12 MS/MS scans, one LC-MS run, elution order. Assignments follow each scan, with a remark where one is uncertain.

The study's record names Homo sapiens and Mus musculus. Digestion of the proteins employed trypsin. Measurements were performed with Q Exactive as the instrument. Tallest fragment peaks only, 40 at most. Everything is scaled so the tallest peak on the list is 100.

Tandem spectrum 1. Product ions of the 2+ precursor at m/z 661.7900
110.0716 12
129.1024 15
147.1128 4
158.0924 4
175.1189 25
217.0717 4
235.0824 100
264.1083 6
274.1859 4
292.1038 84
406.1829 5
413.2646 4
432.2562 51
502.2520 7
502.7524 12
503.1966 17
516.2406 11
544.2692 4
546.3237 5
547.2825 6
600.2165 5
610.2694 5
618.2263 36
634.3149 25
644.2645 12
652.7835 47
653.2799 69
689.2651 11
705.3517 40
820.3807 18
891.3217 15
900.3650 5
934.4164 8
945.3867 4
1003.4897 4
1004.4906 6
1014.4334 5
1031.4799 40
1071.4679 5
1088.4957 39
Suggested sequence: not identified

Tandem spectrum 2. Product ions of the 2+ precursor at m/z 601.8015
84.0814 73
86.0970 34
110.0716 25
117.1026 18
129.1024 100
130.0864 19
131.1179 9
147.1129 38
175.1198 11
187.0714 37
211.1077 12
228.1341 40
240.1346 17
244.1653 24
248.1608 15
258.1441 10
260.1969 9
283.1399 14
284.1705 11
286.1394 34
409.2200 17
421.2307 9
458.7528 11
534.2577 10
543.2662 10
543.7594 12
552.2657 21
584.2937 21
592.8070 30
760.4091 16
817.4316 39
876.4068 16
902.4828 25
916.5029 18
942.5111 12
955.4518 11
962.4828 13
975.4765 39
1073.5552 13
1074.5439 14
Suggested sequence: VQSYYSNLTK
Est. probability: 0.60
Peak identities:
84.0814 73 imm(K-NH3)
86.0970 34 imm(L/I)
110.0716 25 ?
117.1026 18 ?
129.1024 100 y1-H2O
130.0864 19 y1-NH3
131.1179 9 ?
147.1129 38 y1
175.1198 11 ?
187.0714 37 ?
211.1077 12 b2-NH3
228.1341 40 b2
240.1346 17 ?
244.1653 24 ?
248.1608 15 y2
258.1441 10 ?
260.1969 9 ?
283.1399 14 ?
284.1705 11 ?
286.1394 34 ?
409.2200 17 ?
421.2307 9 ?
458.7528 11 ?
534.2577 10 ?
543.2662 10 y9-H2O 2+
543.7594 12 y9-NH3 2+
552.2657 21 ?
584.2937 21 ?
592.8070 30 ?
760.4091 16 ?
817.4316 39 ?
876.4068 16 ?
902.4828 25 ?
916.5029 18 ?
942.5111 12 ?
955.4518 11 b8
962.4828 13 ?
975.4765 39 y8
1073.5552 13 ?
1074.5439 14 ?
Probable second peptide in the scan: EGVVGPELHHK/2 at m/z 601.32, with b2 187.0714, y2 284.1705, b3 286.1394, y3 421.2307, y6 760.4091, y7 817.4316, y8 916.5029

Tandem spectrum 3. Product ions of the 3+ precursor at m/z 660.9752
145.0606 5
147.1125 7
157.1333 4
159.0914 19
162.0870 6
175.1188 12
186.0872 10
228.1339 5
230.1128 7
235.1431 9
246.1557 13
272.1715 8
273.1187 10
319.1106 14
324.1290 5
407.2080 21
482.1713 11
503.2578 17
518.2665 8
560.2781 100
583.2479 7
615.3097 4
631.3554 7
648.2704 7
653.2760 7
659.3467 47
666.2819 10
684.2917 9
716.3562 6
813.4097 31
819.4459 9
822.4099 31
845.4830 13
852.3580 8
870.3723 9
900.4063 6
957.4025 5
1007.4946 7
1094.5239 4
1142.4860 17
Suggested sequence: none found

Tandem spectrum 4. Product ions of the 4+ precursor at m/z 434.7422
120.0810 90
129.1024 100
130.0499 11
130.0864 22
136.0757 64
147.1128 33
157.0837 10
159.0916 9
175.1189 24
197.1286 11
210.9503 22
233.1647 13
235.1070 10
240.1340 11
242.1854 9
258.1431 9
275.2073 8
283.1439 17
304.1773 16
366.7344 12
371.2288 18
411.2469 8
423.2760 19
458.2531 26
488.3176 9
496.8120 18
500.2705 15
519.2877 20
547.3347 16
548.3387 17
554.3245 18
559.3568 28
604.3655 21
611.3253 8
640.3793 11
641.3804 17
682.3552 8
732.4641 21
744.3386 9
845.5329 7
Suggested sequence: no confident match

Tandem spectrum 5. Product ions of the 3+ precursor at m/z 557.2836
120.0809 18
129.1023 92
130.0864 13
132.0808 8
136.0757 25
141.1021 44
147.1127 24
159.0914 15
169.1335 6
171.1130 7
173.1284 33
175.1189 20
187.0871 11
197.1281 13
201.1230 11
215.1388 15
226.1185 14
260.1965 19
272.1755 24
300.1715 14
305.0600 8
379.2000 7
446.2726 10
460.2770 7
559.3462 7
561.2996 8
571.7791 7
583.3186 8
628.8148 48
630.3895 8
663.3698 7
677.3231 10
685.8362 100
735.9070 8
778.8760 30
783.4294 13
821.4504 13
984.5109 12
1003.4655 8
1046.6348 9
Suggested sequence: LWNPRPESEDLTGR
Est. probability: 0.95
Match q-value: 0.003
Peak identities:
120.0809 18 ?
129.1023 92 ?
130.0864 13 ?
132.0808 8 ?
136.0757 25 ?
141.1021 44 ?
147.1127 24 ?
159.0914 15 imm(W)
169.1335 6 ?
171.1130 7 ?
173.1284 33 ?
175.1189 20 y1
187.0871 11 ?
197.1281 13 ?
201.1230 11 ?
215.1388 15 ?
226.1185 14 ?
260.1965 19 ?
272.1755 24 a2
300.1715 14 b2
305.0600 8 ?
379.2000 7 ?
446.2726 10 y4
460.2770 7 ?
559.3462 7 ?
561.2996 8 y5
571.7791 7 y10-NH3 2+
583.3186 8 ?
628.8148 48 y11 2+
630.3895 8 ?
663.3698 7 ?
677.3231 10 y12-NH3 2+
685.8362 100 y12 2+
735.9070 8 ?
778.8760 30 y13 2+
783.4294 13 ?
821.4504 13 ?
984.5109 12 ?
1003.4655 8 y9
1046.6348 9 ?

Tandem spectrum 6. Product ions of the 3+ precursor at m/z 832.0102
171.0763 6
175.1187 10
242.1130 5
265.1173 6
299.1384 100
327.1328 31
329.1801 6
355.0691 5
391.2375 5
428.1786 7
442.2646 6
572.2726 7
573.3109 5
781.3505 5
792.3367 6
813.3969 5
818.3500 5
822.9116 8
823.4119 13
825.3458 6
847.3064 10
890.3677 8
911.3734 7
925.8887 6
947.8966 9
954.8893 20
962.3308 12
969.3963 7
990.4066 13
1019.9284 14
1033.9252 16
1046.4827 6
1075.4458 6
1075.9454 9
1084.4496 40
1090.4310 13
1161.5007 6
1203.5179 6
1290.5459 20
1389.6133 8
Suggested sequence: no confident match

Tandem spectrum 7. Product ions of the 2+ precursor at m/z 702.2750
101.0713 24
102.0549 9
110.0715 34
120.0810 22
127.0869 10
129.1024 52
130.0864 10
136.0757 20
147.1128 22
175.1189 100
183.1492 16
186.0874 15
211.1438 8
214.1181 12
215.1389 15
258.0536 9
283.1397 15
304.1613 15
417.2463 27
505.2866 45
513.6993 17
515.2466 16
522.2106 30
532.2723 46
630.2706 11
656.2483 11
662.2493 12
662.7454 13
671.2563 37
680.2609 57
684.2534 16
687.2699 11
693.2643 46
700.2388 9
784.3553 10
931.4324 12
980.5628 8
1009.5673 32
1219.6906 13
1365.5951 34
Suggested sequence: unassigned

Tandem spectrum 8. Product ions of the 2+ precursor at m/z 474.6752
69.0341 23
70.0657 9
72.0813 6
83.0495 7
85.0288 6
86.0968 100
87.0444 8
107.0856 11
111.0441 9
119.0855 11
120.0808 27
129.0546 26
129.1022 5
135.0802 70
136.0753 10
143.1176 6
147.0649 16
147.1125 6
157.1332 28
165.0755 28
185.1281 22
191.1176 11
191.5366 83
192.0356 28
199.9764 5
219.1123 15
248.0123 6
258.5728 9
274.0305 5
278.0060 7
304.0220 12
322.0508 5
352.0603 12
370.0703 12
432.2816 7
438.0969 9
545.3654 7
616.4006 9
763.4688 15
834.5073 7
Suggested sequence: no confident match
Part of the spectrum fits: IAFAITAIK/2 at m/z 474.30, with y1 147.1125, b2 185.1281, y4 432.2816, y5 545.3654, y6 616.4006, y7 763.4688, y8 834.5073

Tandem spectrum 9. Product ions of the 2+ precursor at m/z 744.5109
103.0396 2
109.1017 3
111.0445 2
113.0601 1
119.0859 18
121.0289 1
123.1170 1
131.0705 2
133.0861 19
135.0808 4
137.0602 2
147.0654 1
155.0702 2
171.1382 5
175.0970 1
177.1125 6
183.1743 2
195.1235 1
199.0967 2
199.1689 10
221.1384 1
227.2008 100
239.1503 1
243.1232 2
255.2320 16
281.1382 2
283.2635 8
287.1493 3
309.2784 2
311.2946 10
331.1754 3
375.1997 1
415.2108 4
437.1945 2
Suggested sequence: no reliable match

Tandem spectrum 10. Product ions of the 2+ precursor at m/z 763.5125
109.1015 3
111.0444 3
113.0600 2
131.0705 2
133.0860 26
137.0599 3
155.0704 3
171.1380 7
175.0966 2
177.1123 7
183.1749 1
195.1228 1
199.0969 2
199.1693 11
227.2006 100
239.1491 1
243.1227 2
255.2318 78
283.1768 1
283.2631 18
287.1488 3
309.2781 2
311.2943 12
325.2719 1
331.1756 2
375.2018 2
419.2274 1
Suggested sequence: unidentified

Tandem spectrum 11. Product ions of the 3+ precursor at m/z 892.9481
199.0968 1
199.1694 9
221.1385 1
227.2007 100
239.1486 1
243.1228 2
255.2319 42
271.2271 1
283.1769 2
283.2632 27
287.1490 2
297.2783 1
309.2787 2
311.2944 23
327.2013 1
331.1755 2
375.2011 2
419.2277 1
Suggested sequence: not identified

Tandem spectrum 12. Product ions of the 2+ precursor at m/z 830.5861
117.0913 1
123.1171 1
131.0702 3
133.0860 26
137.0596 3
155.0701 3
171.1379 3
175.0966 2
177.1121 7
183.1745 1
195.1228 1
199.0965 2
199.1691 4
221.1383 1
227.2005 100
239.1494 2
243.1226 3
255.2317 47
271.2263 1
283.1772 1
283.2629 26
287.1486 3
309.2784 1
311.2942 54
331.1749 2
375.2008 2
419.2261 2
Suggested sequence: no confident match